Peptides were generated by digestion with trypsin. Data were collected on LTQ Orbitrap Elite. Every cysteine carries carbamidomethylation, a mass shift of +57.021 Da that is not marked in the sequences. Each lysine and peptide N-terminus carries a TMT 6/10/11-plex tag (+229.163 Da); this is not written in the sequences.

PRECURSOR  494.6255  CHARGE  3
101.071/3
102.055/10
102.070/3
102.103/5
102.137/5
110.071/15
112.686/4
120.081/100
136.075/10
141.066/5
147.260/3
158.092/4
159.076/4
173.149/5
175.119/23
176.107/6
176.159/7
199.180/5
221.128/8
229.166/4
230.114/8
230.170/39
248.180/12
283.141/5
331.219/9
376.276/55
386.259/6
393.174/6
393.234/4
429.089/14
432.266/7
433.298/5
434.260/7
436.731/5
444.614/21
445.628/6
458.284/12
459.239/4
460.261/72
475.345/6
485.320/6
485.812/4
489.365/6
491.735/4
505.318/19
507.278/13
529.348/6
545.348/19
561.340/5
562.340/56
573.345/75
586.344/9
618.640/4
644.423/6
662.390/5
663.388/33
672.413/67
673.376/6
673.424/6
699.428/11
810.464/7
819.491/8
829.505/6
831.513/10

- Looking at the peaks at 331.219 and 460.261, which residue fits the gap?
  Observed 129.042, residue mass 129.043, matched to glutamate (E).

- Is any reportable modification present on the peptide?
  None.

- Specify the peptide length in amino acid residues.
  9 amino acid residues.

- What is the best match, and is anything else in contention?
  TEIVFTGEK
Confidence: 99%

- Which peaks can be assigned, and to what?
    102.055 imm(E)
  120.081 imm(F)
  141.066 internal TG-H2O
  159.076 internal TG
  230.170 intact tag
  331.219 b1
  376.276 y1
  432.266 a2
  460.261 b2
  505.318 y2
  545.348 a3
  562.340 y3
  573.345 b3
  663.388 y4
  672.413 b4
  810.464 y5

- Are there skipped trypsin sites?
  Zero.